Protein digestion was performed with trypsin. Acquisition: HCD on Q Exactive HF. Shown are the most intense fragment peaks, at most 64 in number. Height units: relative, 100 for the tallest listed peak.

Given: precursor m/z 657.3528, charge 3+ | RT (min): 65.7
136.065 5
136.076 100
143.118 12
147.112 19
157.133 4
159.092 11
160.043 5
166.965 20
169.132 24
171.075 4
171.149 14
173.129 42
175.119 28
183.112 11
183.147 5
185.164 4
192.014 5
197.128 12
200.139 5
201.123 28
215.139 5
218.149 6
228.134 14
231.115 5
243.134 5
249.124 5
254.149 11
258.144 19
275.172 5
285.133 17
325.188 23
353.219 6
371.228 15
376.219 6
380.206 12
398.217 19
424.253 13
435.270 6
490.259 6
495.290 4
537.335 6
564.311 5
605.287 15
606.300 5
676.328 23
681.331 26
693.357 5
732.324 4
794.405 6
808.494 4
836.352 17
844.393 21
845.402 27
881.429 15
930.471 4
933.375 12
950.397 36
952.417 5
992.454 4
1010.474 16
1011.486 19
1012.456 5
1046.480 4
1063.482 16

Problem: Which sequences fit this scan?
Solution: ISLGLPVGAVINC(cam)ADNTGAK
Estimated confidence: confident, 99%

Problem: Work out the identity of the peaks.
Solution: 147.112 (y1) | 173.129 (a2) | 183.112 (b2-H2O) | 200.139 (y2-H2O) | 201.123 (b2) | 218.149 (y2) | 228.134 (VGA internal) | 254.149 (PVG internal) | 258.144 (y3-NH3) | 275.172 (y3) | 325.188 (PVGA internal) | 353.219 (b4-H2O) | 371.228 (b4) | 376.219 (y4) | 424.253 (PVGAV internal) | 490.259 (y5) | 537.335 (PVGAVI internal) | 605.287 (y6) | 676.328 (y7) | 808.494 (b9) | 836.352 (y8) | 933.375 (y9-NH3) | 950.397 (y9) | 1063.482 (y10)

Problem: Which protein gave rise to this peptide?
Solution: Large ribosomal subunit protein uL14 (RPL23, P62829), residues 16 to 35.

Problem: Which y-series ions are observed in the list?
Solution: y1, y2, y3, y4, y5, y6, y7, y8, y9 and y10.

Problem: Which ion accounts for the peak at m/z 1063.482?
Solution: Ion y10 is the peak at m/z 1063.482: the last 10 residues (INCADNTGAK), charge 1+.

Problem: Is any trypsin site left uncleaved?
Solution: There are none.